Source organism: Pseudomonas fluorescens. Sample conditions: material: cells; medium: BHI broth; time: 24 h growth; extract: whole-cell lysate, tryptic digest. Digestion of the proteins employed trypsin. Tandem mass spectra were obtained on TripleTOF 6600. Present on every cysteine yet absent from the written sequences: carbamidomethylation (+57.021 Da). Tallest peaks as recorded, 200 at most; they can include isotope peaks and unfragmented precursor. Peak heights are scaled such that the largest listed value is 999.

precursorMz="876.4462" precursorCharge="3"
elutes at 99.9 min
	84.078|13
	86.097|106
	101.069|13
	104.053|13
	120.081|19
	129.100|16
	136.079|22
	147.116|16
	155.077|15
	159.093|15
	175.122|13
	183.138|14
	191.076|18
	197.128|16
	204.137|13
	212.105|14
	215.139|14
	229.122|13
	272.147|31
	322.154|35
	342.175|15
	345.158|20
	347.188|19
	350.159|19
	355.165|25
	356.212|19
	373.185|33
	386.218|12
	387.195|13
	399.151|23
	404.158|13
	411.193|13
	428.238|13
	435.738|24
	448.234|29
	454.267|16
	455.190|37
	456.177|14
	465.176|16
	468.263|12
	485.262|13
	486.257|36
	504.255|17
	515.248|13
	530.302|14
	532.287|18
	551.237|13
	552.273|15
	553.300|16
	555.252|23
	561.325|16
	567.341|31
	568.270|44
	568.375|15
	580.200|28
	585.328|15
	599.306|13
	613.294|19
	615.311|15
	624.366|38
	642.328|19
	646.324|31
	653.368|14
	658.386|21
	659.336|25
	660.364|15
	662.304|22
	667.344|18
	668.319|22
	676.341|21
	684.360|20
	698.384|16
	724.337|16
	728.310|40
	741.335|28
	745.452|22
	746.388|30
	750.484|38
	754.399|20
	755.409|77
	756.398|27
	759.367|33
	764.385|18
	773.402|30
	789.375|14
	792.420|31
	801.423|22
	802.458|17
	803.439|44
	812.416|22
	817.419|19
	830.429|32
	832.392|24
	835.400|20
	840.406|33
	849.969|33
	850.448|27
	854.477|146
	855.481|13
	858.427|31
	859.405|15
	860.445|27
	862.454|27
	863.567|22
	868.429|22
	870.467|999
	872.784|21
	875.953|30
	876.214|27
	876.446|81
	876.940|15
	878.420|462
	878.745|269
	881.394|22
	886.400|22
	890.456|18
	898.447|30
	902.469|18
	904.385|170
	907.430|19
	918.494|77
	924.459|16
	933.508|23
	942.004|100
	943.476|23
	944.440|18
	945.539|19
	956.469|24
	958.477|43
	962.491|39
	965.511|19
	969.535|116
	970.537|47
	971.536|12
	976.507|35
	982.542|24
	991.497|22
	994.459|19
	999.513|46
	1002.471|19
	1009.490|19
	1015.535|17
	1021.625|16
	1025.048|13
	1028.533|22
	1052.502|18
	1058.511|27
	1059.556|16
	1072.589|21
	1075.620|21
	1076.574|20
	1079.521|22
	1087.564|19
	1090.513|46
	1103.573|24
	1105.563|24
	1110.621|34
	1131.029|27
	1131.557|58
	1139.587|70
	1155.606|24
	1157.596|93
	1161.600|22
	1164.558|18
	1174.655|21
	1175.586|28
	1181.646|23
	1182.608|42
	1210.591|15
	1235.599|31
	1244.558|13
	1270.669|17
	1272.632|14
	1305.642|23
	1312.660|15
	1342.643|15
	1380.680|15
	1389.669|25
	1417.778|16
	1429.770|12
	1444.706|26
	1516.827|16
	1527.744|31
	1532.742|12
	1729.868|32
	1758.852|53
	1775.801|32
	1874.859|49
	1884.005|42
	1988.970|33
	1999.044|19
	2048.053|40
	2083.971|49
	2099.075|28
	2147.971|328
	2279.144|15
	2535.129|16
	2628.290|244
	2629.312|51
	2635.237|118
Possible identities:
  YWDDPNIPKDLLGMVPDQNIVGK (confidence 0.90)
Monoisotopic mass: 2626.3101 Da | Mass error: +2.5 ppm | Matched intensity: 28% | Measured neutral mass: 2626.317 Da | Order not shown by the fragments: Y1-W2, P5-I7, P8-D10, P16-D17, Q18-V21, G22-K23
Fragment assignments: 86.10: L/I immonium | 101.07: Q immonium | 104.05: M immonium | 159.09: W immonium | 204.14: y2 | 322.15: a2 | 435.74: y8(2+) | 454.27: int. IPKD | 455.19: int. PDQN | 465.18: b3 | 568.27: int. PDQNI | 580.20: b4 | 624.37: int. PKDLLG | 658.39: y6 | 667.34: int. PDQNIV | 755.41: y7-H2O | 870.47: y8 | 876.45: p(3+) | 904.39: b7 | 969.54: y9 | 970.54: y9+i | 971.54: y9+2i | 1139.59: y21(2+) | 1157.60: y11 | 1244.56: b10 | 1270.67: y12 | 1527.74: b13